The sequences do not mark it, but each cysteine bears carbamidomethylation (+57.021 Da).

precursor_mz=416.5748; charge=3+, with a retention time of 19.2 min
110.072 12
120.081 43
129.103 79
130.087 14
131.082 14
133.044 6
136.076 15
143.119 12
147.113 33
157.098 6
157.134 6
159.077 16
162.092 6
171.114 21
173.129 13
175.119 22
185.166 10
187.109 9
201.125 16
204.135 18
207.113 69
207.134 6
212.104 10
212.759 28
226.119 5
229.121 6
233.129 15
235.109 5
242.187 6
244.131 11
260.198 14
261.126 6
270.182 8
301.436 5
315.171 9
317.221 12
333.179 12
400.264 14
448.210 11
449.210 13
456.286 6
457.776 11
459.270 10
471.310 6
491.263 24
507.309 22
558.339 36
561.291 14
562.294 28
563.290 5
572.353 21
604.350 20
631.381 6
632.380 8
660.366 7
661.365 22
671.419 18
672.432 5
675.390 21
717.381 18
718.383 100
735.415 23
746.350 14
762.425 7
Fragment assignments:
| m/z | ion |
|---|---|
| 120.08 | imm F |
| 129.10 | y1-H2O |
| 130.09 | y1-NH3 |
| 147.11 | y1 |
| 207.11 | a2 |
| 235.11 | b2 |
| 400.26 | y3 |
| 449.21 | b4 |
| 456.29 | internal VDKI |
| 457.78 | y8++ |
| 471.31 | y4 |
| 507.31 | y9++ |
| 558.34 | y5 |
| 671.42 | y6 |
Match: SFVDKISARPK (99%)
Intensity explained: 34%; Cleavages seen: 8 of 10; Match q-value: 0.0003
Likely also present: ASALACLK [z=2] - b2 159.08, y2 260.20, y4 491.26, y5 604.35, y6 675.39, y7 762.43

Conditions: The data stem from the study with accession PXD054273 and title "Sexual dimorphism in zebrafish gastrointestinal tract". The biological material was derived from Danio rerio. Sample conditions: material: gastrointestinal tract. The peptides result from digestion with trypsin. The spectra come from Q Exactive HF, and fragmentation was by HCD.